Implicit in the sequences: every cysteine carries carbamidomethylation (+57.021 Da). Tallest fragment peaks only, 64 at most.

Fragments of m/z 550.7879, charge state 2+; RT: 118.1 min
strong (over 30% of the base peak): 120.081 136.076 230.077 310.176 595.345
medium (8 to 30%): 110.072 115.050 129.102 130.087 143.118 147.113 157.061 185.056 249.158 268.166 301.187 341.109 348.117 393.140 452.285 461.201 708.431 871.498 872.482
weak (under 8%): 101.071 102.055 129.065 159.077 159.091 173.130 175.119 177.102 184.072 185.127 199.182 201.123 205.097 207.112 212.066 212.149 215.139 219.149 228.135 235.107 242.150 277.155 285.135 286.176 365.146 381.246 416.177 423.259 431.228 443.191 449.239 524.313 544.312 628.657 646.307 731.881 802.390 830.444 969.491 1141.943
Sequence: NN[+0.9840]YIATIYK (0.70); alternatively N[+0.9840]NYIATIYK (0.25)
The peaks do not settle the modification site.
Measured neutral mass: 1099.561 Da
Identified fragments for the leading candidate:
y1-H2O 129.102
y1-NH3 130.087
Imm-Y 136.076
y1 147.113
internal IA 185.127
b2-H2O 212.066
internal TI 215.139
b2 230.077
internal YI-CO 249.158
internal IAT-H2O 268.166
internal YI 277.155
internal IAT 286.176
y2 310.176
a3 365.146
b3 393.140
y3 423.259
internal YIAT 449.239
y4 524.313
y5 595.345
y6 708.431
y7 871.498
y8-NH3 969.491

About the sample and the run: Species sampled: Homo sapiens. Recorded for this sample: material: FFPE prostate tissue; extract: whole cell protein extract; method: super-SILAC spike-in, SAX fractionation, Q Exactive. Proteins were cut into peptides with trypsin. The data were collected using HCD fragmentation.